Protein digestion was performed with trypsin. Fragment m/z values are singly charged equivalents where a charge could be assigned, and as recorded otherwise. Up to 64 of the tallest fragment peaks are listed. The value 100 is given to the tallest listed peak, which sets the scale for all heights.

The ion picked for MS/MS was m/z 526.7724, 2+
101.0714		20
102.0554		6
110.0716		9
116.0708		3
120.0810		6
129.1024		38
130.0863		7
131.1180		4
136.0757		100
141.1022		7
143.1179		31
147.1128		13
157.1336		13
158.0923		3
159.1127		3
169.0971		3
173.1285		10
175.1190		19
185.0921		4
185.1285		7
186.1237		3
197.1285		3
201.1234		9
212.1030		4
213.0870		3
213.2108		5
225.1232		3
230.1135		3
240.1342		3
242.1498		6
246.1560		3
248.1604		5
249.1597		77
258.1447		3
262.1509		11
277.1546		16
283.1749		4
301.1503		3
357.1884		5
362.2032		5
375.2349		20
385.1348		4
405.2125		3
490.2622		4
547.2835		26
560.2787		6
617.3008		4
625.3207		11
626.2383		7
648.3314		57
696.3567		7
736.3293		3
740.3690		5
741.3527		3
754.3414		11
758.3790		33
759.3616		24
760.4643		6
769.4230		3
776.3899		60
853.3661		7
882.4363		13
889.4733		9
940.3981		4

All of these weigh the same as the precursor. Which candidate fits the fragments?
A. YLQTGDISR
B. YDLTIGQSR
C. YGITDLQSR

Selected: A, YLQTGDISR. Matches among the b and y ions: 10 for A, 3 for B and 3 for C.

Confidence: 0.99
Fragment matches:
175.1190  y1 +R
262.1509  y2 +S
375.2349  y3 +I
490.2622  y4 +D
547.2835  y5 +G
648.3314  y6 +T
776.3899  y7 +Q
889.4733  y8 +L
277.1546  b2 +YL
405.2125  b3 +Q
158.0923  y1-NH3
758.3790  y7-H2O
759.3616  y7-NH3
249.1597  a2
173.1285  int IS-CO
201.1234  int IS
212.1030  int QT-H2O
230.1135  int QT
242.1498  int LQ
101.0714  imm. Q
136.0757  imm. Y